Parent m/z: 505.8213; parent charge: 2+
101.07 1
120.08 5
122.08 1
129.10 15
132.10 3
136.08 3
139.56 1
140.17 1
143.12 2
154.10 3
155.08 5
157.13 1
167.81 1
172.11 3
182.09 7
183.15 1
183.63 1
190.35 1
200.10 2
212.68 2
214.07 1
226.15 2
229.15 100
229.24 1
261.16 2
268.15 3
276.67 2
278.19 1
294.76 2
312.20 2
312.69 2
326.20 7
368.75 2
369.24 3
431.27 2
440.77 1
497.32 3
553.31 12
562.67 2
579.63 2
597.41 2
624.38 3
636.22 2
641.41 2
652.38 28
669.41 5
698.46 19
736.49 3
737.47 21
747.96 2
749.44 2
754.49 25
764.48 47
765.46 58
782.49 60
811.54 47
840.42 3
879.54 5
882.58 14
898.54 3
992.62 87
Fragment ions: 132.10 -> y_1 +L | 229.15 -> y_2 +P | 597.41 -> y_5 +RVI | 698.46 -> y_6 +T | 811.54 -> y_7 +I | 882.58 -> y_8 +A | 200.10 -> b_2 +QA | 669.41 -> b_6 | 782.49 -> b_7 +I | 879.54 -> b_8 +P | 182.09 -> b_2-18 | 553.31 -> b_5-17 | 276.67 -> b_5-18(2+) | 652.38 -> b_6-17 | 326.20 -> b_6-18(2+) | 764.48 -> b_7-18 | 765.46 -> b_7-17 | 431.27 -> b_8-18(2+) | 101.07 -> a_1 | 172.11 -> a_2 | 641.41 -> a_6 | 754.49 -> a_7
Proposed sequence: QAITRVIPL
Reliability: 99%
Next best: none in contention
Calculated monoisotopic mass: 1009.6284 Da; Mass error: -0.4 ppm; Share of listed intensity explained: 69%; Backbone bonds with an ion: 7 of 8; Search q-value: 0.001; Protein: Mitochondrial ubiquitin ligase activator of NFKB 1 (MUL1, Q969V5); Location: 341-349; Protein's organism: Homo sapiens; Observed mass: 1009.628 Da

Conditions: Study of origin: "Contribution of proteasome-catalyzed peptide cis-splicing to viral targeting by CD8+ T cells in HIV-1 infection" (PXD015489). Organism of origin: Homo sapiens. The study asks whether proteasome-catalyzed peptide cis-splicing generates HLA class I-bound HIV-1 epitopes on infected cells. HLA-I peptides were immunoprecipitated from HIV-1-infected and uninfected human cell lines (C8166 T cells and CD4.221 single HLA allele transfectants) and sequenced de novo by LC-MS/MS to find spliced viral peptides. Conditions of this sample: strain: CD4.221 HLA-C*03:03 transfectant; material: B cell line cells; treatment: HIV-1 NL4-3 infection; extract: HLA class I-bound peptides (W6/32 immunoprecipitation). No enzymatic digestion preceded the measurement of these peptides. The instrument used was Orbitrap Fusion Lumos.